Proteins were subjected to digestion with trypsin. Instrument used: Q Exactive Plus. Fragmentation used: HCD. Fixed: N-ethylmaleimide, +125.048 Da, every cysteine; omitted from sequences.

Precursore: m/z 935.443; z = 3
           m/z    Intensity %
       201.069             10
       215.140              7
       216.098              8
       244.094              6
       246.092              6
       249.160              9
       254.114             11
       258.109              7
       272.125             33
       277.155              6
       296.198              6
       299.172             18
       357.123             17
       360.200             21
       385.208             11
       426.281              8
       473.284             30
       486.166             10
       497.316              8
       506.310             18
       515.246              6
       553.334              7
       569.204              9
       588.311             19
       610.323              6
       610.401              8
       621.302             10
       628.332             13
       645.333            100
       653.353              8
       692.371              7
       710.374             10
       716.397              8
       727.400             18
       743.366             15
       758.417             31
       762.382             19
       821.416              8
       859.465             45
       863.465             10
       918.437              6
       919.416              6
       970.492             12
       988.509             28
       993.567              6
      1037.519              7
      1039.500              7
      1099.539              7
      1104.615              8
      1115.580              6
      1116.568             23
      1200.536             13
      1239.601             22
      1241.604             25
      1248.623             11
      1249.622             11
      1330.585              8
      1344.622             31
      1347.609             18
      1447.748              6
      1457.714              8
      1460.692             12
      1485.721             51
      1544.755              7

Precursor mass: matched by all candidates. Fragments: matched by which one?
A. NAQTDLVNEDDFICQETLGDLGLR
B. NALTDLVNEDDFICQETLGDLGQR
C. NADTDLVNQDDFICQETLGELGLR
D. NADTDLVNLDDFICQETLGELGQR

It is B, NALTDLVNEDDFICQETLGDLGQR. b and y ions matched: 0 for A, 18 for B, 0 for C and 2 for D.

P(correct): 99%
Peak annotations:
360.200: y3
473.284: y4
588.311: y5
645.333: y6
758.417: y7
859.465: y8
988.509: y9
1116.568: y10
1344.622: y11
1457.714: y12
299.172: b3
515.246: b5
628.332: b6
727.400: b7
970.492: b9
1200.536: b11
1347.609: b12
1460.692: b13
1099.539: y10-NH3
610.323: b6-H2O
710.374: b7-NH3
1330.585: b12-NH3
215.140: int LT
216.098: int NE-CO
244.094: int NE
258.109: int QE
357.123: int CQ
486.166: int CQE